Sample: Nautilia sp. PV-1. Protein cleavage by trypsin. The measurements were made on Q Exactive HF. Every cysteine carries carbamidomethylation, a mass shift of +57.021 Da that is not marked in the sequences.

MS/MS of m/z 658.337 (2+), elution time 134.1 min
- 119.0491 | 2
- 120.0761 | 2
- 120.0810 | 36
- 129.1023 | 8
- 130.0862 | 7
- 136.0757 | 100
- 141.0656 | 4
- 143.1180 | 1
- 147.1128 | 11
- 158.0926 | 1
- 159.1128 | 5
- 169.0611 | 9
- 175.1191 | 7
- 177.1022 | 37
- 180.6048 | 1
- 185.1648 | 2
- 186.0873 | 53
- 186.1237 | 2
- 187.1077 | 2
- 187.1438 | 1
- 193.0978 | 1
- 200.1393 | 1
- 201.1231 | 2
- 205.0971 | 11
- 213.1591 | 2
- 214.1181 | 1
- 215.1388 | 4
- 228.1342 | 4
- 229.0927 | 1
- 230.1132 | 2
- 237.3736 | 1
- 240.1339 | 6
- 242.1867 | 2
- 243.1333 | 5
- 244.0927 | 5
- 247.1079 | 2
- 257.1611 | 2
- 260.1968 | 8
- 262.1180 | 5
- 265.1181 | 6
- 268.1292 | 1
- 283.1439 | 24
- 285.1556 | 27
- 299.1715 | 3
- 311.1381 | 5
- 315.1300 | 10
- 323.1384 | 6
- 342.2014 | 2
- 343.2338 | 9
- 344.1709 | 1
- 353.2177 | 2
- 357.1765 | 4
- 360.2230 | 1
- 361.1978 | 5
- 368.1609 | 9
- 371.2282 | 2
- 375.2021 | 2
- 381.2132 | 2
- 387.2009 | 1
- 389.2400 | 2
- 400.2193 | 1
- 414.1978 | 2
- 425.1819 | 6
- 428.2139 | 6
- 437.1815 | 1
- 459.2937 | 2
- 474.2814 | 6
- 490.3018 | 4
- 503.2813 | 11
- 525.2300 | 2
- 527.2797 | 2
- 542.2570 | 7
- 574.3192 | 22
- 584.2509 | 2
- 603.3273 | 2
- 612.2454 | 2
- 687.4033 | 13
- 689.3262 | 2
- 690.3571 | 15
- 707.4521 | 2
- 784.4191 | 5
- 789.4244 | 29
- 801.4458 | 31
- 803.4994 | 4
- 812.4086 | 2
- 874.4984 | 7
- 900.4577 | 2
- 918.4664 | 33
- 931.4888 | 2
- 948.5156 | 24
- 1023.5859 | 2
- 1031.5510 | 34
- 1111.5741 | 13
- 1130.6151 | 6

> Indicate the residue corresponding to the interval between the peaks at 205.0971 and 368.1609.
The gap equals 163.0638 and corresponds to tyrosine (Y), which has a residue mass of 163.0633.

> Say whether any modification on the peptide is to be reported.
None.

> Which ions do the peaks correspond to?
ion	m/z
y1 +K	147.1128
y2 +I	260.1968
y3 +E	389.2400
y4 +N	503.2813
y5 +A	574.3192
y6 +L	687.4033
y7 +N	801.4458
y8 +F	948.5156
y9 +Y	1111.5741
b2 +GF	205.0971
b3 +Y	368.1609
y1-H2O	129.1023
y1-NH3	130.0862
y2-H2O	242.1867
y3-H2O	371.2282
y7-NH3	784.4191
y8-NH3	931.4888
b5-NH3	612.2454
a2	177.1022
internal-NL-CO	200.1393
internal-EI-CO	215.1388
internal-NL	228.1342
internal-EI	243.1333
internal-NE	244.0927
internal-FN	262.1180
internal-FY-CO	283.1439
internal-NLA	299.1715
internal-FY	311.1381
internal-ANE	315.1300
internal-NEI	357.1765
internal-FNL	375.2021
internal-YFN	425.1819
internal-LANE	428.2139
immonium F	120.0810
immonium Y	136.0757

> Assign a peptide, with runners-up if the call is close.
GFYFNLANEIK - 99%
Looks chimeric with: ANVLEVSELWR, 2+, precursor 658.35. Ions: y1 175.1191, b2 186.0873, b3 285.1556, y2 361.1978, y3 474.2814, b5 527.2797, y4 603.3273, y5 690.3571, y6 789.4244, y7 918.4664, y8 1031.5510, y9 1130.6151